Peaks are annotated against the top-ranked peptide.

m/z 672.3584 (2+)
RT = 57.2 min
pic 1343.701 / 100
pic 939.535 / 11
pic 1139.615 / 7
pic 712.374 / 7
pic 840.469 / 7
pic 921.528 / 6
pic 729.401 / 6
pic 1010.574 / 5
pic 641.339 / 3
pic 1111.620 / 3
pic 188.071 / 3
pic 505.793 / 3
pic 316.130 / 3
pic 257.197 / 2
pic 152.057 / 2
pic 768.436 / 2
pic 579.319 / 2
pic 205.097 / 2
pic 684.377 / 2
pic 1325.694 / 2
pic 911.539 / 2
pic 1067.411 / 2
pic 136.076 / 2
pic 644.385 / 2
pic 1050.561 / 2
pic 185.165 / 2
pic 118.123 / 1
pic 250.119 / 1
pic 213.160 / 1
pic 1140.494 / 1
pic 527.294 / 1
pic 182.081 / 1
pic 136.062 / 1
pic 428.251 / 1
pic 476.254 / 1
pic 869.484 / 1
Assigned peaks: 205.097 -> y1 +W | 527.294 -> b4 | 641.339 -> b5 +N | 712.374 -> b6 +A | 840.469 -> b7 +K | 939.535 -> b8 +V | 1010.574 -> b9 +A | 505.793 -> b9 2+ | 1139.615 -> b10 +E | 316.130 -> y2-H2O | 921.528 -> b8-H2O | 684.377 -> a6 | 911.539 -> a8 | 1111.620 -> a10 | 1343.701 -> prec | 428.251 -> internal KVAE
Peptide call: REQINAKVAEW
Conf.: confident, 99%
Other candidates: nothing close
Mods: none
Chemical formula: C59H94N18O18
Error: +2.2 ppm
Backbone bonds with an ion: 7 of 10
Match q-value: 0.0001
Order taken from the database: R1-I4

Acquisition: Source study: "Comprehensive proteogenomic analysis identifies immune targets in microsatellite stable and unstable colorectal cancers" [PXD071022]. The material is from Homo sapiens. Conditions of this sample: material: primary tumor tissue (sigmoid colon); clinical group: colon adenocarcinoma; extract: HLA class I peptides (W6/32 immunoprecipitation). No protease was used to prepare these peptides. The peptides were measured on Orbitrap Ascend.